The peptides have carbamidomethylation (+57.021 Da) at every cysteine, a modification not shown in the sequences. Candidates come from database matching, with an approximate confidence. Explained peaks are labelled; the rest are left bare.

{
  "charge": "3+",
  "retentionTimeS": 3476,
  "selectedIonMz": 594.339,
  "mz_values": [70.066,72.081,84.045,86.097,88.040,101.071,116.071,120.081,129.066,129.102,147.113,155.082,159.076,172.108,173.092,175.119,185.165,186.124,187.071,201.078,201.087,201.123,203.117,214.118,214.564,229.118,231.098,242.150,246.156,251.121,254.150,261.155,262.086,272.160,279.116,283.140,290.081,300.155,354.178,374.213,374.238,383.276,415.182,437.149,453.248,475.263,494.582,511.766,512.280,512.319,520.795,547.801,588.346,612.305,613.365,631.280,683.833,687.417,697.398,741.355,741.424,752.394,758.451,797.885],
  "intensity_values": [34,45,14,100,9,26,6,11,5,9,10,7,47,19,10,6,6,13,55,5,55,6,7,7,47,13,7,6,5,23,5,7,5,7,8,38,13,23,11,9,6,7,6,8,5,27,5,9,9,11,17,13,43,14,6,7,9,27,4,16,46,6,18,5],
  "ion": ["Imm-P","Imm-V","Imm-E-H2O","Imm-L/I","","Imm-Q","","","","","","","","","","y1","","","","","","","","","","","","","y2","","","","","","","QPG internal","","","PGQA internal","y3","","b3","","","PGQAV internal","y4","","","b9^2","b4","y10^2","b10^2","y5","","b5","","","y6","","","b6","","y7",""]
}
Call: RLIETQPGQAVLTQAR, confident
Theoretical neutral mass: 1779.9955 Da
Intensity explained: 49%
Bonds covered: 11 of 15
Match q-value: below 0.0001
Source protein: Coatomer subunit alpha (CNAG_03554, J9VR74)
Residues: 1129-1144
Observed mass: 1779.995 Da
Residues whose order the peaks leave open: R1-I3, P7-Q9

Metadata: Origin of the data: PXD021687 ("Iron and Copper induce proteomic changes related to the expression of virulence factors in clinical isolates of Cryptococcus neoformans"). The sample derives from Cryptococcus neoformans VNI. Experimental condition: strain: clinical isolate 2807 (VNI); material: cytoplasmic protein extract of yeast cells; medium: minimal medium. Proteins were cut into peptides with trypsin. Acquisition was done on Q Exactive HF.